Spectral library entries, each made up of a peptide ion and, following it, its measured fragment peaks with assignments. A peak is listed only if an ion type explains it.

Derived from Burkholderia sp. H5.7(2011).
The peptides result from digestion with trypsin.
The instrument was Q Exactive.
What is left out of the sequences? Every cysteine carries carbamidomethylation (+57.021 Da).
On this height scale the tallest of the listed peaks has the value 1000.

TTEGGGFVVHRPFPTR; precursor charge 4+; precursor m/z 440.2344
175.1079 : 223 (a2), 175.1199 : 248 (y1), 185.0927 : 180 (b2-18), 203.1027 : 349 (b2), 387.2269 : 135 (y6^2),
455.7548 : 718 (y7^2), 505.2889 : 1000 (y8^2), 554.8235 : 671 (y9^2), 617.3413 : 365 (y5), 628.3571 : 164 (y10^2),
656.8689 : 161 (y11^2), 685.3798 : 219 (y12^2), 713.8904 : 593 (y13^2)
ID confidence: near certain, 99%